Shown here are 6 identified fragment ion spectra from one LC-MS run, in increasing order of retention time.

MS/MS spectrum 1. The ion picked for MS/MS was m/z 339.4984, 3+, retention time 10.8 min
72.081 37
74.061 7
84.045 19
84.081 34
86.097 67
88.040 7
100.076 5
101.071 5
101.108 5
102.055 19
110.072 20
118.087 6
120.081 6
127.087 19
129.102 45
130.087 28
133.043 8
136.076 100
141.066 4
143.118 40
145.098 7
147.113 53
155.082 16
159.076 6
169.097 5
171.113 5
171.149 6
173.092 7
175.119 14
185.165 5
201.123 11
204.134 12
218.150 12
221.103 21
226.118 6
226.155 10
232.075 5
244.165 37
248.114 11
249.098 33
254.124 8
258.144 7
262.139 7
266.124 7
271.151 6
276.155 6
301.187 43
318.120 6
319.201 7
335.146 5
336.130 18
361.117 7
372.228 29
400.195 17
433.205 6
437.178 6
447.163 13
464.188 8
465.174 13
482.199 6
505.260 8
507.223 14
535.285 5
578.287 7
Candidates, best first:
#1 QHSEYAGPK, probability 99%
Calculated monoisotopic mass: 1015.4723 Da | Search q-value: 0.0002
What each peak is:
72.081 37 unknown
74.061 7 y1^2
84.045 19 Imm-E-H2O
84.081 34 Imm-K-NH3
86.097 67 unknown
88.040 7 unknown
100.076 5 unknown
101.071 5 a1
101.108 5 Imm-K
102.055 19 Imm-E
110.072 20 Imm-H
118.087 6 unknown
120.081 6 unknown
127.087 19 internal-GP-CO
129.102 45 y1-H2O
130.087 28 y1-NH3
133.043 8 unknown
136.076 100 Imm-Y
141.066 4 unknown
143.118 40 unknown
145.098 7 unknown
147.113 53 y1
155.082 16 internal-GP
159.076 6 unknown
169.097 5 unknown
171.113 5 unknown
171.149 6 unknown
173.092 7 unknown
175.119 14 unknown
185.165 5 unknown
201.123 11 unknown
204.134 12 unknown
218.150 12 unknown
221.103 21 unknown
226.118 6 internal-AGP
226.155 10 y2-H2O
232.075 5 unknown
244.165 37 y2
248.114 11 b2-H2O
249.098 33 b2-NH3
254.124 8 unknown
258.144 7 unknown
262.139 7 unknown
266.124 7 b2
271.151 6 unknown
276.155 6 unknown
301.187 43 y3
318.120 6 unknown
319.201 7 unknown
335.146 5 b3-H2O
336.130 18 b3-NH3
361.117 7 unknown
372.228 29 y4
400.195 17 unknown
433.205 6 unknown
437.178 6 unknown
447.163 13 unknown
464.188 8 b4-H2O
465.174 13 b4-NH3
482.199 6 b4
505.260 8 unknown
507.223 14 unknown
535.285 5 y5
578.287 7 unknown

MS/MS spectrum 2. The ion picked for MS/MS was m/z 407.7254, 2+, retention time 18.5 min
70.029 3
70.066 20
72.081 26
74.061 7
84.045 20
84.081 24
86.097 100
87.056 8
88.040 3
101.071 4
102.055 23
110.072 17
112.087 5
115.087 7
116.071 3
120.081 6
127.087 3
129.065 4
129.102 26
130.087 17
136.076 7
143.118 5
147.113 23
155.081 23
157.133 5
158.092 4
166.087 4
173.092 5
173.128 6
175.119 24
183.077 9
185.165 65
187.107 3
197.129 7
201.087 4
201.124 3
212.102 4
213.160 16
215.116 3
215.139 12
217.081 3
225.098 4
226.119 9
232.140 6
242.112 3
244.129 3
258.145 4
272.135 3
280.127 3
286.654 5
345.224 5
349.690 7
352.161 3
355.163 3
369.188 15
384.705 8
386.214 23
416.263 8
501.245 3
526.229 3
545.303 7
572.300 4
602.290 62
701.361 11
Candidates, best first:
#1 IVSEPNR, probability 85%
#2 other, probability 15%
Calculated monoisotopic mass: 813.4345 Da | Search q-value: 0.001
What each peak is:
70.029 3 unknown
70.066 20 Imm-P
72.081 26 Imm-V
74.061 7 unknown
84.045 20 Imm-E-H2O
84.081 24 unknown
86.097 100 Imm-L/I
87.056 8 Imm-N
88.040 3 unknown
101.071 4 unknown
102.055 23 Imm-E
110.072 17 unknown
112.087 5 Imm-R-NH3
115.087 7 unknown
116.071 3 unknown
120.081 6 unknown
127.087 3 unknown
129.065 4 unknown
129.102 26 unknown
130.087 17 unknown
136.076 7 unknown
143.118 5 unknown
147.113 23 unknown
155.081 23 unknown
157.133 5 unknown
158.092 4 y1-NH3
166.087 4 unknown
173.092 5 unknown
173.128 6 unknown
175.119 24 y1
183.077 9 unknown
185.165 65 a2
187.107 3 internal-VS
197.129 7 unknown
201.087 4 unknown
201.124 3 unknown
212.102 4 internal-PN
213.160 16 b2
215.116 3 unknown
215.139 12 unknown
217.081 3 internal-SE
225.098 4 unknown
226.119 9 unknown
232.140 6 unknown
242.112 3 unknown
244.129 3 unknown
258.145 4 unknown
272.135 3 y2-NH3
280.127 3 unknown
286.654 5 unknown
345.224 5 unknown
349.690 7 unknown
352.161 3 unknown
355.163 3 unknown
369.188 15 y3-NH3
384.705 8 unknown
386.214 23 y3
416.263 8 unknown
501.245 3 unknown
526.229 3 unknown
545.303 7 unknown
572.300 4 unknown
602.290 62 y5
701.361 11 y6

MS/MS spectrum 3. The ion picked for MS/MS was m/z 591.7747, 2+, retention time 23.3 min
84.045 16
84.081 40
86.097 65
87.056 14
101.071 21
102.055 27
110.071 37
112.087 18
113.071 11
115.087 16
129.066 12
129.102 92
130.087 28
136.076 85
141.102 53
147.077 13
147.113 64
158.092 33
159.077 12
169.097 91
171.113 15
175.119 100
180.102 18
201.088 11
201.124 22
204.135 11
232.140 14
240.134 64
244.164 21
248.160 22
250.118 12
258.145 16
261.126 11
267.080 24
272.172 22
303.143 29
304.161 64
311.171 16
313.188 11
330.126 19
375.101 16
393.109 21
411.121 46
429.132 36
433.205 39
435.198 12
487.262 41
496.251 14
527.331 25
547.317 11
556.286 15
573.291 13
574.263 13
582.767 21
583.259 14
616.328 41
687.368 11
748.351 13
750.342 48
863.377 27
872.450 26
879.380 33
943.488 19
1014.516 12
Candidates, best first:
#1 YRDLSDEER, probability 99%
Calculated monoisotopic mass: 1181.5313 Da | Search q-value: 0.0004
What each peak is:
84.045 16 Imm-E-H2O
84.081 40 unknown
86.097 65 Imm-L/I
87.056 14 unknown
101.071 21 unknown
102.055 27 Imm-E
110.071 37 unknown
112.087 18 Imm-R-NH3
113.071 11 unknown
115.087 16 unknown
129.066 12 unknown
129.102 92 unknown
130.087 28 unknown
136.076 85 Imm-Y
141.102 53 unknown
147.077 13 unknown
147.113 64 unknown
158.092 33 y1-NH3
159.077 12 unknown
169.097 91 unknown
171.113 15 unknown
175.119 100 y1
180.102 18 unknown
201.088 11 unknown
201.124 22 unknown
204.135 11 unknown
232.140 14 unknown
240.134 64 unknown
244.164 21 unknown
248.160 22 unknown
250.118 12 unknown
258.145 16 unknown
261.126 11 unknown
267.080 24 unknown
272.172 22 unknown
303.143 29 b2-NH3
304.161 64 y2
311.171 16 unknown
313.188 11 unknown
330.126 19 unknown
375.101 16 unknown
393.109 21 unknown
411.121 46 unknown
429.132 36 unknown
433.205 39 y3
435.198 12 b3
487.262 41 unknown
496.251 14 unknown
527.331 25 unknown
547.317 11 unknown
556.286 15 unknown
573.291 13 unknown
574.263 13 unknown
582.767 21 precursor-H2O^2
583.259 14 precursor-NH3^2
616.328 41 unknown
687.368 11 unknown
748.351 13 y6
750.342 48 b6
863.377 27 y7
872.450 26 unknown
879.380 33 b7
943.488 19 unknown
1014.516 12 unknown

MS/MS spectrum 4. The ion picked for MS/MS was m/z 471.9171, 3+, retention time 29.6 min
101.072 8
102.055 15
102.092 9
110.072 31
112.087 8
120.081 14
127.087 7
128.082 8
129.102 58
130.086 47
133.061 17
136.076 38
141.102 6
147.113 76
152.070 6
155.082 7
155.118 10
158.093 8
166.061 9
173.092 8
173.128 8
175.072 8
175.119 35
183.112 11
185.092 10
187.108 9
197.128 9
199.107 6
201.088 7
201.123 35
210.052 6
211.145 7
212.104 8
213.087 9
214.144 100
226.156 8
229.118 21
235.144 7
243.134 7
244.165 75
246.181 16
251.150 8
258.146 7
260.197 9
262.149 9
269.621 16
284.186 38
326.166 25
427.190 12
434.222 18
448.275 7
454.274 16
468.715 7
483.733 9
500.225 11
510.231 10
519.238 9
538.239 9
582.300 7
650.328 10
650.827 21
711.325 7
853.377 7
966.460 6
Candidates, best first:
#1 IHREDLSDTTVK, probability 99%
Calculated monoisotopic mass: 1412.7260 Da | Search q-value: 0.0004
What each peak is:
101.072 8 unknown
102.055 15 Imm-E
102.092 9 unknown
110.072 31 Imm-H
112.087 8 Imm-R-NH3
120.081 14 unknown
127.087 7 unknown
128.082 8 unknown
129.102 58 y1-H2O
130.086 47 y1-NH3
133.061 17 unknown
136.076 38 unknown
141.102 6 unknown
147.113 76 y1
152.070 6 unknown
155.082 7 unknown
155.118 10 unknown
158.093 8 unknown
166.061 9 unknown
173.092 8 unknown
173.128 8 unknown
175.072 8 unknown
175.119 35 unknown
183.112 11 unknown
185.092 10 unknown
187.108 9 unknown
197.128 9 unknown
199.107 6 unknown
201.088 7 unknown
201.123 35 unknown
210.052 6 unknown
211.145 7 unknown
212.104 8 unknown
213.087 9 unknown
214.144 100 unknown
226.156 8 unknown
229.118 21 unknown
235.144 7 unknown
243.134 7 unknown
244.165 75 unknown
246.181 16 y2
251.150 8 b2
258.146 7 unknown
260.197 9 unknown
262.149 9 unknown
269.621 16 unknown
284.186 38 unknown
326.166 25 b5^2
427.190 12 unknown
434.222 18 y11^3
448.275 7 y4
454.274 16 unknown
468.715 7 unknown
483.733 9 b8^2
500.225 11 unknown
510.231 10 unknown
519.238 9 unknown
538.239 9 internal-HRED
582.300 7 y10^2
650.328 10 y6
650.827 21 y11^2
711.325 7 unknown
853.377 7 unknown
966.460 6 b8

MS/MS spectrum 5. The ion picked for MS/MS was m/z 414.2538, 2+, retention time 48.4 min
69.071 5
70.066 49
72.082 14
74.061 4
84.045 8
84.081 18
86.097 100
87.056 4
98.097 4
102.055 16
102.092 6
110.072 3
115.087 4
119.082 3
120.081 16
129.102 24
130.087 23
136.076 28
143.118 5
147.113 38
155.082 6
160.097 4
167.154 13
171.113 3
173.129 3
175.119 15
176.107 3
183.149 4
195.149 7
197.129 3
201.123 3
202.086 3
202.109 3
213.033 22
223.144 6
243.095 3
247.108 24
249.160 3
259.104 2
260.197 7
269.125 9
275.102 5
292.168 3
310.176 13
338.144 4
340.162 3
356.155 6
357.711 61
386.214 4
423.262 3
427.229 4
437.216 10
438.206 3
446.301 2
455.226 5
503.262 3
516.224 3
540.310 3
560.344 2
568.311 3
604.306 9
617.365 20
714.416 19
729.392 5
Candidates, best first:
#1 IPGNSVLK, probability 99%
Calculated monoisotopic mass: 826.4913 Da | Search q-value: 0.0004
What each peak is:
69.071 5 unknown
70.066 49 Imm-P
72.082 14 Imm-V
74.061 4 unknown
84.045 8 unknown
84.081 18 Imm-K-NH3
86.097 100 Imm-L/I
87.056 4 Imm-N
98.097 4 unknown
102.055 16 unknown
102.092 6 unknown
110.072 3 unknown
115.087 4 unknown
119.082 3 unknown
120.081 16 unknown
129.102 24 y1-H2O
130.087 23 y1-NH3
136.076 28 unknown
143.118 5 unknown
147.113 38 y1
155.082 6 internal-PG
160.097 4 unknown
167.154 13 unknown
171.113 3 unknown
173.129 3 unknown
175.119 15 unknown
176.107 3 unknown
183.149 4 a2
195.149 7 unknown
197.129 3 unknown
201.123 3 unknown
202.086 3 unknown
202.109 3 unknown
213.033 22 unknown
223.144 6 unknown
243.095 3 unknown
247.108 24 unknown
249.160 3 unknown
259.104 2 internal-GNS
260.197 7 y2
269.125 9 internal-PGN
275.102 5 unknown
292.168 3 unknown
310.176 13 unknown
338.144 4 unknown
340.162 3 unknown
356.155 6 internal-PGNS
357.711 61 y7^2
386.214 4 unknown
423.262 3 unknown
427.229 4 unknown
437.216 10 unknown
438.206 3 unknown
446.301 2 y4
455.226 5 internal-PGNSV
503.262 3 unknown
516.224 3 unknown
540.310 3 unknown
560.344 2 y5
568.311 3 b6
604.306 9 unknown
617.365 20 y6
714.416 19 y7
729.392 5 unknown

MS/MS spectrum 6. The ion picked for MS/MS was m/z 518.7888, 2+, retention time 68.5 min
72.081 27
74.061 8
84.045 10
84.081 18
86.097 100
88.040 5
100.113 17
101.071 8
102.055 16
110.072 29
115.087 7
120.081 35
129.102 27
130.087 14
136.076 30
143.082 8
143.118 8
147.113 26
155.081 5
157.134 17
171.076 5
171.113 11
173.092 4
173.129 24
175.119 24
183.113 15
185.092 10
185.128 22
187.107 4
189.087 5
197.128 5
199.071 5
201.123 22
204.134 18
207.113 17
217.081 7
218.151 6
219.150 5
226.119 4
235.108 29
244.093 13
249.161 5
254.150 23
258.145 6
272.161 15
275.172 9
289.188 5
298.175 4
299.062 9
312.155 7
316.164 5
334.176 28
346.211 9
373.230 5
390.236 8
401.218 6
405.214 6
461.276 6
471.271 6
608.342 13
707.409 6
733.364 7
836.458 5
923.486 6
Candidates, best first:
#1 LSEVFATAAK, probability 99%
Calculated monoisotopic mass: 1035.5601 Da | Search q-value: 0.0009
What each peak is:
72.081 27 Imm-V
74.061 8 Imm-T
84.045 10 Imm-E-H2O
84.081 18 Imm-K-NH3
86.097 100 Imm-L/I
88.040 5 unknown
100.113 17 unknown
101.071 8 unknown
102.055 16 Imm-E
110.072 29 unknown
115.087 7 unknown
120.081 35 Imm-F
129.102 27 y1-H2O
130.087 14 y1-NH3
136.076 30 unknown
143.082 8 unknown
143.118 8 unknown
147.113 26 y1
155.081 5 unknown
157.134 17 unknown
171.076 5 unknown
171.113 11 unknown
173.092 4 unknown
173.129 24 a2
175.119 24 unknown
183.113 15 b2-H2O
185.092 10 unknown
185.128 22 unknown
187.107 4 unknown
189.087 5 unknown
197.128 5 unknown
199.071 5 unknown
201.123 22 b2
204.134 18 unknown
207.113 17 unknown
217.081 7 unknown
218.151 6 y2
219.150 5 unknown
226.119 4 unknown
235.108 29 unknown
244.093 13 unknown
249.161 5 unknown
254.150 23 unknown
258.145 6 unknown
272.161 15 y3-NH3
275.172 9 unknown
289.188 5 y3
298.175 4 unknown
299.062 9 unknown
312.155 7 b3-H2O
316.164 5 unknown
334.176 28 unknown
346.211 9 unknown
373.230 5 unknown
390.236 8 y4
401.218 6 unknown
405.214 6 unknown
461.276 6 y5
471.271 6 unknown
608.342 13 y6
707.409 6 y7
733.364 7 unknown
836.458 5 y8
923.486 6 y9

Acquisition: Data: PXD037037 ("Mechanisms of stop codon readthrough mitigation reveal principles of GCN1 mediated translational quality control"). The study covers Caenorhabditis elegans and Homo sapiens. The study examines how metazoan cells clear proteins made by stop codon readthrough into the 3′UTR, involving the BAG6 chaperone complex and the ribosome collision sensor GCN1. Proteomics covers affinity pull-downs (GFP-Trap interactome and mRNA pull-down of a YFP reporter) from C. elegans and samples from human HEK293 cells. Digested with trypsin. Note that the data were acquired on Q Exactive HF with HCD fragmentation.